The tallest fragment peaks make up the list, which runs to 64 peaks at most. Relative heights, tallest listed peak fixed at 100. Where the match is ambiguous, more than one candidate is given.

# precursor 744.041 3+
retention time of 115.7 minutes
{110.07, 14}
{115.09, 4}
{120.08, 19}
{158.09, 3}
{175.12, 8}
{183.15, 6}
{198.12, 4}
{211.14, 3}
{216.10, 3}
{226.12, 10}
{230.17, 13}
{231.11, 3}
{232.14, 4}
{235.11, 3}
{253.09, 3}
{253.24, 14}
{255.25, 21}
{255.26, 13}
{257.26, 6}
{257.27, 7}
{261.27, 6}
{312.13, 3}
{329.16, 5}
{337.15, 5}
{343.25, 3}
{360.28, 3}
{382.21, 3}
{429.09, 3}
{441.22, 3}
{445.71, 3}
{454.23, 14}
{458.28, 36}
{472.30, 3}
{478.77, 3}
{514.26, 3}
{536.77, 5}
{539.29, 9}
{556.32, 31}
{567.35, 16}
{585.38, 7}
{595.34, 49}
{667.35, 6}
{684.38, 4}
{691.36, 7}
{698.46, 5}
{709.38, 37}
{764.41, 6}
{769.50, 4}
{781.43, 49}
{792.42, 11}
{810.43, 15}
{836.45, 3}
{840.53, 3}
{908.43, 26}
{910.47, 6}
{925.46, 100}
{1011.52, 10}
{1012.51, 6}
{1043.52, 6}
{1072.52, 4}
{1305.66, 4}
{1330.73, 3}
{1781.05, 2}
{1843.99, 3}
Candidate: [+229.1629]-LDHNTDFFTEPQPLNGR
Estimated confidence: firm
Modified residues: a TMT 6/10/11-plex tag on the N-terminus
Calculated mass: 2229.1017 Da
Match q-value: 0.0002
Neutral mass: 2229.101 Da
Order not shown by the fragments: P13-N15
Ions assigned:
925.46  b_6
781.43  y_7
595.34  b_3
709.38  b_4
458.28  b_2
556.32  y_5
908.43  b_6-NH3
120.08  immonium F
567.35  a_3
810.43  b_5
110.07  immonium H
454.23  b_6-H2O++
230.17  cleaved tag
792.42  b_5-H2O
226.12  int. PQ
1011.52  y_9
539.29  y_5-NH3
175.12  y_1
764.41  y_7-NH3
667.35  y_6-NH3
910.47  y_8
183.15  int. PL-CO
536.77  b_7++
329.16  y_3-NH3
1305.66  y_11
198.12  int. PQ-CO
684.38  y_6
232.14  y_2
216.10  int. NT
158.09  y_1-NH3
211.14  int. PL
343.25  b_1
253.09  int. DH
382.21  int. PLNG

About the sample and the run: Source species: Cyprinodon variegatus. The proteins underwent trypsin digestion. Acquisition was done on LTQ Orbitrap Elite.